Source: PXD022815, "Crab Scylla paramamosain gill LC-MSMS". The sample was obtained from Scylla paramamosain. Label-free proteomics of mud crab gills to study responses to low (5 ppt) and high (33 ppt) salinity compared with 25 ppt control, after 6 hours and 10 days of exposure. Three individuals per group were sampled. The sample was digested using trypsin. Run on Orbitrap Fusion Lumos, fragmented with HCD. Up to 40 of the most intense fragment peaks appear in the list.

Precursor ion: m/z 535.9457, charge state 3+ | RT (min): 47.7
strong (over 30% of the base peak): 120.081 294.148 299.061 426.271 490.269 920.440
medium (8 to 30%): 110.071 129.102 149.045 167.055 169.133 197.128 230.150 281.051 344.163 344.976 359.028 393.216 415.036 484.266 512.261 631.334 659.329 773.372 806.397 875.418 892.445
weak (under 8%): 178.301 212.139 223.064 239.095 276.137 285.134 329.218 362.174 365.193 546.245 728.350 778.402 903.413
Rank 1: FGGLHFFNPVPVM[Oxidation]K 99%
Matched intensity: 60%; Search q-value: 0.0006; Protein match: 3-hydroxyacyl-CoA dehydrogenase (O3P69_016416, A0AAW0TFN9); Organism: Scylla paramamosain; Order not shown by the fragments: F1-H5, P9-V10, M13-K14
Interpreted peaks: 294.148 is y2, 393.216 is y3, 490.269 is y4, 512.261 is b5, 659.329 is b6, 806.397 is b7, 920.440 is b8, 129.102 is y1-H2O, 230.150 is y2-CH4SO, 276.137 is y2-H2O, 329.218 is y3-CH4SO, 426.271 is y4-CH4SO, 903.413 is b8-NH3, 484.266 is a5, 631.334 is a6, 778.402 is a7, 892.445 is a8, 344.163 is int. PVM[Oxidation], 365.193 is int. GGLH, 546.245 is int. HFFN, 110.071 is imm(H), 120.081 is imm(F)